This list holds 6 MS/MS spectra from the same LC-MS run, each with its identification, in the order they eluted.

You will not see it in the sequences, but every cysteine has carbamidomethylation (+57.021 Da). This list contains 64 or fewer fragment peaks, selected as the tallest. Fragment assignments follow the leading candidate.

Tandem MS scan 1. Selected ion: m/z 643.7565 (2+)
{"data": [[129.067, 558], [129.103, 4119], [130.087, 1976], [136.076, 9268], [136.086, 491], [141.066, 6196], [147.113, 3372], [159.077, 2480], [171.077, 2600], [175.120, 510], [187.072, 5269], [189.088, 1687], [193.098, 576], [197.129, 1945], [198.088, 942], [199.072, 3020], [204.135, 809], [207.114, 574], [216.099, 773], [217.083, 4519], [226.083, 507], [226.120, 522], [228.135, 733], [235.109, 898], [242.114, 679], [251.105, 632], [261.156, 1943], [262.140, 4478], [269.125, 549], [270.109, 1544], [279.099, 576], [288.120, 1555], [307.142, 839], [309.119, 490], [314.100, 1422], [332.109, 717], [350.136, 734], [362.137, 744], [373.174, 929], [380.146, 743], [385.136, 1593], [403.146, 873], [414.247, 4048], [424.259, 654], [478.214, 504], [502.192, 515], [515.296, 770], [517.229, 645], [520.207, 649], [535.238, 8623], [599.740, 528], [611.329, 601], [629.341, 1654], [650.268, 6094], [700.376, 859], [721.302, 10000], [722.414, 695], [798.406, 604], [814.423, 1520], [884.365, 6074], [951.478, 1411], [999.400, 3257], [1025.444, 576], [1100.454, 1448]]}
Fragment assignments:
m/z 721.302: y7
m/z 136.076: imm(Y)
m/z 535.238: y5
m/z 650.268: y6
m/z 884.365: y8
m/z 187.072: b2
m/z 217.083: int(DT)
m/z 262.140: y2
m/z 129.103: y1-H2O
m/z 147.113: y1
m/z 999.400: y9
m/z 199.072: int(DT-H2O)
m/z 159.077: a2
m/z 130.087: y1-NH3
m/z 189.088: int(DT-CO)
m/z 385.136: b4-H2O
m/z 288.120: b3
m/z 270.109: b3-H2O
m/z 314.100: int(DTD-H2O)
m/z 373.174: y3-H2O
m/z 235.109: int(YA)
m/z 403.146: b4
m/z 362.137: int(TDY-H2O)
m/z 380.146: int(TDY)
m/z 350.136: int(DYA)
m/z 332.109: int(DTD)
m/z 517.229: y5-H2O
m/z 251.105: int(DY-CO)
m/z 279.099: int(DY)
m/z 207.114: int(YA-CO)
m/z 478.214: y4
Peptide: ADTDYADGSEDK (0.99)
Monoisotopic mass: 1285.4946 Da; Error: +3.0 ppm; Order taken from the database: A1-D2, S9-E10

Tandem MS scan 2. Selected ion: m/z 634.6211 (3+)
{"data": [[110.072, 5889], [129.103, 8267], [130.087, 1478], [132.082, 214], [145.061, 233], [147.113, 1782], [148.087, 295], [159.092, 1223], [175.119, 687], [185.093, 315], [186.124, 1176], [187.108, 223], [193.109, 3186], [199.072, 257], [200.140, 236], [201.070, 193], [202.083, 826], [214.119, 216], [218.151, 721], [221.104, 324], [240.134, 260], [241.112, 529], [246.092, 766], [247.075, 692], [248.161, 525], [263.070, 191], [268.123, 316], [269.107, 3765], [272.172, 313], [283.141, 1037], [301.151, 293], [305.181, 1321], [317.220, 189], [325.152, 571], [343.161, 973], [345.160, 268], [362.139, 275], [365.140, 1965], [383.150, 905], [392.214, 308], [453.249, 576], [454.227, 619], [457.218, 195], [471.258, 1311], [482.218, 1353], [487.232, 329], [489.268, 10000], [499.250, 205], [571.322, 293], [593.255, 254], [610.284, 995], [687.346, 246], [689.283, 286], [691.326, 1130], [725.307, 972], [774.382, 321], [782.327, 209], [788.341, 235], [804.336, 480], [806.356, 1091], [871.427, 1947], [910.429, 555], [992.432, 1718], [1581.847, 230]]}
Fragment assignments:
m/z 489.268: y5
m/z 129.103: y1-H2O
m/z 110.072: imm(H)
m/z 269.107: b2
m/z 365.140: b3-H2O
m/z 147.113: y1
m/z 992.432: y9
m/z 130.087: y1-NH3
m/z 482.218: b4
m/z 305.181: y3
m/z 471.258: y5-H2O
m/z 159.092: imm(W)
m/z 186.124: int(GK)
m/z 691.326: y7
m/z 806.356: y8
m/z 610.284: b5
m/z 343.161: int(VQN[+0.9840])
m/z 725.307: b6
m/z 383.150: b3
m/z 246.092: int(MN)
m/z 454.227: a4
m/z 910.429: b8
m/z 241.112: a2
m/z 248.161: y2
m/z 487.232: int(N[+0.9840]GKW)
m/z 185.093: int(PS)
m/z 392.214: y4
m/z 301.151: int(N[+0.9840]GK)
m/z 345.160: int(MNV)
m/z 593.255: b5-NH3
m/z 788.341: y8-H2O
m/z 145.061: int(SG)
m/z 214.119: int(NV)
m/z 782.327: b7
Peptide: HMNVQN[+0.9840]GKWDSDPSGTK (0.98)
Monoisotopic mass: 1900.8374 Da; Error: +2.2 ppm; Order taken from the database: H1-M2, S11-D12

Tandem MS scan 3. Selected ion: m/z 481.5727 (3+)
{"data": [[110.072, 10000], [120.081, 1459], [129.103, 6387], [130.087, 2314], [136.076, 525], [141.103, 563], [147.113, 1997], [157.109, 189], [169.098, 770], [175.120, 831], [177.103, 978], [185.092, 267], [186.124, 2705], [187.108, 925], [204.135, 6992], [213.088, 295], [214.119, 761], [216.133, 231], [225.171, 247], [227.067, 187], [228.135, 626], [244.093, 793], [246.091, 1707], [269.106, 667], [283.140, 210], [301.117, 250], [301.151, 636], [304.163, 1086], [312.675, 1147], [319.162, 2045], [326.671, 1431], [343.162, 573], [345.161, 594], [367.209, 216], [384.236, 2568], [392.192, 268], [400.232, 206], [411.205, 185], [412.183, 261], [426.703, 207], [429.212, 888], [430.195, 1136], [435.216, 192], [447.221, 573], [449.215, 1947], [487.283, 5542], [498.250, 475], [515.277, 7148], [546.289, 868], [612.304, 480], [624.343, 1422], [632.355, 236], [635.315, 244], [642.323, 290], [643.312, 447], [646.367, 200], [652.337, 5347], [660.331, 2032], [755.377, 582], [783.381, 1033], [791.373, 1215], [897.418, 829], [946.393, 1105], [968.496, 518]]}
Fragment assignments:
m/z 110.072: imm(H)
m/z 515.277: b4
m/z 204.135: y2
m/z 129.103: y1-H2O
m/z 487.283: a4
m/z 652.337: b5
m/z 186.124: y2-H2O
m/z 384.236: b3
m/z 130.087: y1-NH3
m/z 319.162: y3
m/z 660.331: y6
m/z 147.113: y1
m/z 449.215: b7++
m/z 246.091: int(NM)
m/z 326.671: b5++
m/z 624.343: a5
m/z 791.373: y7
m/z 430.195: y4-NH3
m/z 783.381: b6
m/z 187.108: y2-NH3
m/z 429.212: y4-H2O
m/z 546.289: y5
m/z 897.418: b7
m/z 244.093: int(QN[+0.9840])
m/z 214.119: int(NV)
m/z 269.106: int(MH)
m/z 301.151: y3-H2O
m/z 228.135: int(LN)
m/z 345.161: int(MNV)
m/z 755.377: a6
m/z 447.221: y4
m/z 343.162: int(VQN[+0.9840])
m/z 498.250: b4-NH3
m/z 643.312: y6-NH3
m/z 392.192: b6++
m/z 301.117: int(QN[+0.9840]G)
m/z 635.315: b5-NH3
m/z 367.209: b3-NH3
Peptide: RLNMHMNVQN[+0.9840]GK (0.99)
Monoisotopic mass: 1441.6918 Da; Error: +3.1 ppm; Order taken from the database: R1-N3

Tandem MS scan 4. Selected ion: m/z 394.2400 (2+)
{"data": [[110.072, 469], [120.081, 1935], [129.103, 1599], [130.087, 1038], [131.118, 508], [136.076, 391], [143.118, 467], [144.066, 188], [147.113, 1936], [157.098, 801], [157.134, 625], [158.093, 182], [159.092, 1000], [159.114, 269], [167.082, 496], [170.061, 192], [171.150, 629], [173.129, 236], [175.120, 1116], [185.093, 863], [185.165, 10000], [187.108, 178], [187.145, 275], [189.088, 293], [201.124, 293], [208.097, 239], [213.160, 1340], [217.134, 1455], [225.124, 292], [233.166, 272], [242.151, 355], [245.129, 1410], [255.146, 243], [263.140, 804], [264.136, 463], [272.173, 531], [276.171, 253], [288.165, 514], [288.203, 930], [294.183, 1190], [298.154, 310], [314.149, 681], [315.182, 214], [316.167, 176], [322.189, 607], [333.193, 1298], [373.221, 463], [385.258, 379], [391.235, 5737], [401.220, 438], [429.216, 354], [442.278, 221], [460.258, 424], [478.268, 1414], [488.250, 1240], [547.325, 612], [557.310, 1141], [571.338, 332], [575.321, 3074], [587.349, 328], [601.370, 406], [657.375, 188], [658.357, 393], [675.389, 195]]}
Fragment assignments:
m/z 185.165: a2
m/z 391.235: y3
m/z 575.321: y5
m/z 147.113: y1
m/z 120.081: imm(F)
m/z 129.103: y1-H2O
m/z 217.134: int(PF-CO)
m/z 478.268: y4
m/z 245.129: int(PF)
m/z 213.160: b2
m/z 294.183: y2
m/z 557.310: y5-H2O
m/z 130.087: y1-NH3
m/z 185.093: int(PS)
m/z 157.098: int(PS-CO)
m/z 288.165: y5++
m/z 167.082: int(PS-H2O)
m/z 460.258: y4-H2O
m/z 429.216: int(PSPF)
m/z 276.171: y2-H2O
Peptide: VIPSPFK (0.85)
Monoisotopic mass: 786.4640 Da; Error: +1.9 ppm; Order taken from the database: V1-I2

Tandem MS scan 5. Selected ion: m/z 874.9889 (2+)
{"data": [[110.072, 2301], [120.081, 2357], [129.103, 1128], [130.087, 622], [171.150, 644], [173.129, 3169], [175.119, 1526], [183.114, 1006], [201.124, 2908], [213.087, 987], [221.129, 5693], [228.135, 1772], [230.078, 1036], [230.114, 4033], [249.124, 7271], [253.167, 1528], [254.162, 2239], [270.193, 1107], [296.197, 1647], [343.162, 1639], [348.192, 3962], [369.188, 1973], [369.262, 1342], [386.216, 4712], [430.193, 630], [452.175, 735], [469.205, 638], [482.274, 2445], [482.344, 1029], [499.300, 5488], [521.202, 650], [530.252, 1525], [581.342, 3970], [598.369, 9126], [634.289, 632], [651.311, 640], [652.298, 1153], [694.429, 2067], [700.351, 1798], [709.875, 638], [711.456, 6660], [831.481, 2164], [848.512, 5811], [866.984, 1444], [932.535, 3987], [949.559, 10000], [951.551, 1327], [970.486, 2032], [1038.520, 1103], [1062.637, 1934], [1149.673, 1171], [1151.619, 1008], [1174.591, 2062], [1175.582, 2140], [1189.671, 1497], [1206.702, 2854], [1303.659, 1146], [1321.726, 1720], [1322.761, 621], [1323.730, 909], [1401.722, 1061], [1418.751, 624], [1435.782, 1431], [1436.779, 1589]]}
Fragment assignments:
m/z 949.559: y8
m/z 598.369: y5
m/z 711.456: y6
m/z 848.512: y7
m/z 499.300: y4
m/z 386.216: y3
m/z 230.114: y2
m/z 932.535: y8-NH3
m/z 581.342: y5-NH3
m/z 173.129: a2
m/z 201.124: b2
m/z 1206.702: y11
m/z 482.274: y4-NH3
m/z 110.072: imm(H)
m/z 254.162: int(RP)
m/z 831.481: y7-NH3
m/z 694.429: y6-NH3
m/z 369.188: y3-NH3
m/z 1062.637: y9
m/z 228.135: int(LN)
m/z 1321.726: y12
m/z 296.197: b3-H2O
m/z 343.162: int(LNN[+0.9840])
m/z 1189.671: y11-NH3
m/z 369.262: int(VIR)
m/z 1149.673: y10
m/z 270.193: int(IR)
m/z 1038.520: b10
m/z 230.078: int(NN[+0.9840])
m/z 482.344: int(LVIR)
m/z 183.114: b2-H2O
m/z 213.087: y2-NH3
m/z 709.875: y13-NH3++
m/z 430.193: int(SLNN[+0.9840])
m/z 1418.751: y13-NH3
Peptide: LSLNN[+0.9840]GSITHLVIRPN (0.99)
Monoisotopic mass: 1747.9581 Da; Error: +3.0 ppm; Order taken from the database: L1-S2, L3-N4, P15-N16

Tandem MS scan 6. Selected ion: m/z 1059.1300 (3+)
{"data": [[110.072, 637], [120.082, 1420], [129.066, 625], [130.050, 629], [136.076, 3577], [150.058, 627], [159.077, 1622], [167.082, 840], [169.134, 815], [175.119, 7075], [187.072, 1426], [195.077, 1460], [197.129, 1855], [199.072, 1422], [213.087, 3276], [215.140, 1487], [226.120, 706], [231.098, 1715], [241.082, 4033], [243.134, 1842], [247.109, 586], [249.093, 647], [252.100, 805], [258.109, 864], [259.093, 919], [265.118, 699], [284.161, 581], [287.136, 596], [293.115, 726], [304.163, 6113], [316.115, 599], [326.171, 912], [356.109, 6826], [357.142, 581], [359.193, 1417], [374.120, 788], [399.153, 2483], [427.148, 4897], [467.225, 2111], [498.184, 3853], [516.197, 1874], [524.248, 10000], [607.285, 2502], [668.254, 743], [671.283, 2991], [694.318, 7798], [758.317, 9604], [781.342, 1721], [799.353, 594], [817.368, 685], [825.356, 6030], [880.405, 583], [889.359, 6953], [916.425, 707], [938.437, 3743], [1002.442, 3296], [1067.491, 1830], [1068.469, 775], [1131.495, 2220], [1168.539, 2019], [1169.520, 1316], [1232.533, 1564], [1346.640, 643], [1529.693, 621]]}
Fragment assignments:
m/z 524.248: y4
m/z 758.317: y6
m/z 694.318: y6-CH4SO
m/z 175.119: y1
m/z 889.359: y7
m/z 304.163: y2
m/z 825.356: y7-CH4SO
m/z 136.076: imm(Y)
m/z 1002.442: y8
m/z 213.087: int(TE-H2O)
m/z 671.283: y5
m/z 607.285: y5-CH4SO
m/z 1131.495: y9
m/z 467.225: y3
m/z 1168.539: y10-CH4SO
m/z 243.134: int(EI)
m/z 1067.491: y9-CH4SO
m/z 231.098: int(TE)
m/z 159.077: int(SA)
m/z 1232.533: y10
m/z 215.140: int(EI-CO)
m/z 187.072: int(DA)
m/z 120.082: imm(F)
m/z 293.115: int(YE)
m/z 265.118: int(YE-CO)
m/z 817.368: b8-H2O
m/z 316.115: int(EDA)
m/z 287.136: y2-NH3
Peptide: FEDATSALVTGQSYENMVTEIMSM[+15.9949]GYER (0.90)
Monoisotopic mass: 3174.3832 Da; Error: -4.7 ppm; Order taken from the database: F1-V18

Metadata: The sample originates from Homo sapiens. Fragmented by HCD.